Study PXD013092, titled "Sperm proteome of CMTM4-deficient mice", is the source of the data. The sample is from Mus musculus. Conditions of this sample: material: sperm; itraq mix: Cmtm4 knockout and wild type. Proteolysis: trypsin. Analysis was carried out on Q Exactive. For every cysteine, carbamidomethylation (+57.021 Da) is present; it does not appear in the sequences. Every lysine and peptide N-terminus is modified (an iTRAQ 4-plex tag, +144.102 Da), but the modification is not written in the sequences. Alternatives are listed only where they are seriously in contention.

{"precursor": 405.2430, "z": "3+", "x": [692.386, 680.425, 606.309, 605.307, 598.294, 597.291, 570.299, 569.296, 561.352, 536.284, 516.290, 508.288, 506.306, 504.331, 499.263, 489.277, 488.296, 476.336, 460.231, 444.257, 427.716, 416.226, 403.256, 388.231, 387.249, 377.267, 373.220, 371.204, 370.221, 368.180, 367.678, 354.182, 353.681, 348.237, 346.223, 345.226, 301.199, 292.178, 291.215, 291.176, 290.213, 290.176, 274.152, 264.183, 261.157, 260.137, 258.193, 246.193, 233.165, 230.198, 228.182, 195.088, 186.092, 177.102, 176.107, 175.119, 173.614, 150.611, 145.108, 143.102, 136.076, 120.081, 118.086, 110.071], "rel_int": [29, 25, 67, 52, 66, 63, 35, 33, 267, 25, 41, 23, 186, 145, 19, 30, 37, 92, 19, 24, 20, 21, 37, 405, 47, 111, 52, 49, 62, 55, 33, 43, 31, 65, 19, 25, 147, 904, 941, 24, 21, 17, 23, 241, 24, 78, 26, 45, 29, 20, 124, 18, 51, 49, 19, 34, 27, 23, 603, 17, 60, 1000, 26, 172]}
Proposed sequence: FLVGFTNK, probability 0.90
PTMs: only the fixed ones
Theoretical neutral mass: 1212.7110 Da
Matched intensity: 71%
Bonds covered: 5 of 7
Source protein: Translocon-associated protein subunit alpha (Ssr1, Q9CY50)
Protein's organism: Mus musculus
Observed mass: 1212.707 Da
Stretches of unproven order: L2-V3, T6-N7
Interpreted peaks: 291.215 is y1 | 506.306 is y3 | 292.178 is b1 | 504.331 is b3 | 561.352 is b4 | 388.231 is y2-NH3 | 488.296 is y3-H2O | 489.277 is y3-NH3 | 692.386 is y5-H2O | 387.249 is b2-H2O | 264.183 is a1 | 377.267 is a2 | 476.336 is a3 | 120.081 is immonium F | 145.108 is cleaved tag